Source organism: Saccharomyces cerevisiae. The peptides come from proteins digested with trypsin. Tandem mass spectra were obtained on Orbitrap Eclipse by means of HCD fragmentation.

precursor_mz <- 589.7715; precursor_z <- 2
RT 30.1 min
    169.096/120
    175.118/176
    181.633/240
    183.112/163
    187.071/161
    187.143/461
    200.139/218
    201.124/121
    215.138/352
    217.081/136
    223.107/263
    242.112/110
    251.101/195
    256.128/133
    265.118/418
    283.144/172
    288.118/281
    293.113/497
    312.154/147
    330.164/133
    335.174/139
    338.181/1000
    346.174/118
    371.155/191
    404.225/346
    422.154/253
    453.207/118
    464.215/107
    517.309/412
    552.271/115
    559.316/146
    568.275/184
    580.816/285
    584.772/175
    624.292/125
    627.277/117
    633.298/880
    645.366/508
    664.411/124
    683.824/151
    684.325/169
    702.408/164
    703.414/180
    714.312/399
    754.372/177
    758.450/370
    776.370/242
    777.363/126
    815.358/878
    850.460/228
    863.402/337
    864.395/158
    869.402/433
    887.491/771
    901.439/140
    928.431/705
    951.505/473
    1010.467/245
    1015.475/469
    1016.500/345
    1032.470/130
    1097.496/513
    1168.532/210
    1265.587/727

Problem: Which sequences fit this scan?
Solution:
#1 YSITSYEGMK | 99%

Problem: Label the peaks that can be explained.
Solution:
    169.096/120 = ?
    175.118/176 = ?
    181.633/240 = ?
    183.112/163 = ?
    187.071/161 = ?
    187.143/461 = ?
    200.139/218 = ?
    201.124/121 = ?
    215.138/352 = ?
    217.081/136 = ?
    223.107/263 = a2+
    242.112/110 = ?
    251.101/195 = b2+
    256.128/133 = ?
    265.118/418 = ?
    283.144/172 = ?
    288.118/281 = ?
    293.113/497 = ?
    312.154/147 = ?
    330.164/133 = ?
    335.174/139 = y3+
    338.181/1000 = ?
    346.174/118 = b3-H2O+
    371.155/191 = ?
    404.225/346 = ?
    422.154/253 = ?
    453.207/118 = ?
    464.215/107 = y4+
    517.309/412 = ?
    552.271/115 = b5+
    559.316/146 = ?
    568.275/184 = ?
    580.816/285 = ?
    584.772/175 = ?
    624.292/125 = ?
    627.277/117 = y5+
    633.298/880 = ?
    645.366/508 = ?
    664.411/124 = ?
    683.824/151 = ?
    684.325/169 = ?
    702.408/164 = ?
    703.414/180 = ?
    714.312/399 = y6+
    754.372/177 = ?
    758.450/370 = ?
    776.370/242 = ?
    777.363/126 = ?
    815.358/878 = y7+
    850.460/228 = ?
    863.402/337 = ?
    864.395/158 = ?
    869.402/433 = ?
    887.491/771 = ?
    901.439/140 = ?
    928.431/705 = y8+
    951.505/473 = ?
    1010.467/245 = ?
    1015.475/469 = y9+
    1016.500/345 = ?
    1032.470/130 = ?
    1097.496/513 = ?
    1168.532/210 = ?
    1265.587/727 = ?
Probably co-isolated: ITDATPASFSSHVDYR (3+, m/z 589.61): y1+ 175.12, b2+ 215.14, b3+ 330.16, y2+ 338.18, y3+ 453.21, y6+ 776.37, y7+ 863.40, y8+ 1010.47, y9+ 1097.50, y10+ 1168.53, y11+ 1265.59